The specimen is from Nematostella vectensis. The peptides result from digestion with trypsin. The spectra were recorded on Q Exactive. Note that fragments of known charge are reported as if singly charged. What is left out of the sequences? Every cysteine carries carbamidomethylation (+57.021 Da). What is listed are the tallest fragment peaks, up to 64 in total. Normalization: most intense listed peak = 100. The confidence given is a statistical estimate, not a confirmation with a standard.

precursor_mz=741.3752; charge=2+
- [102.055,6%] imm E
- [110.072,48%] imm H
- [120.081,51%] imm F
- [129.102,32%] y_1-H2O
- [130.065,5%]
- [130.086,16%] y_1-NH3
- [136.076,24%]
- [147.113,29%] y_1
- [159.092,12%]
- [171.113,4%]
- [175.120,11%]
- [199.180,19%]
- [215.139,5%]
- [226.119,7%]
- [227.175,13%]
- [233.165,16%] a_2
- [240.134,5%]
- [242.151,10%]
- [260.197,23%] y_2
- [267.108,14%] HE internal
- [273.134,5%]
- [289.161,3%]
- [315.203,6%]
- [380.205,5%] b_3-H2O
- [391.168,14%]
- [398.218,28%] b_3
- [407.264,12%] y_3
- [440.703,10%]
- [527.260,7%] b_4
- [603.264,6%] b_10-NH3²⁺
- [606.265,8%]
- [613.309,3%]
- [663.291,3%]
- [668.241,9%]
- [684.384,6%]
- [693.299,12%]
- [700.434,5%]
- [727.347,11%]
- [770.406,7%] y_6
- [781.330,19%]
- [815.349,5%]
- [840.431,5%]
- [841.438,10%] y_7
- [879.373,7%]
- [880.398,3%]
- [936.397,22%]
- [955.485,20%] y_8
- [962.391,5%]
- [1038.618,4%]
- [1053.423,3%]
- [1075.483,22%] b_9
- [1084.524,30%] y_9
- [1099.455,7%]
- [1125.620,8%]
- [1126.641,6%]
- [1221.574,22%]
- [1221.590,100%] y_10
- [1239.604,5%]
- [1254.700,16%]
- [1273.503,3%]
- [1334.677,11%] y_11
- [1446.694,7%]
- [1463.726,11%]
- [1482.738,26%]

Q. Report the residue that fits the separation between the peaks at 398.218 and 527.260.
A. The spacing comes out at 129.042. That corresponds to glutamate (E), residue mass 129.043.

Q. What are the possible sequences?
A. FLHENASFEFLK (confidence 99%)

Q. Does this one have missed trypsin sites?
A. Missed sites: 0.

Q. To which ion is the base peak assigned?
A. m/z 1221.590 represents y_10, namely the last 10 residues (HENASFEFLK), charge 1+.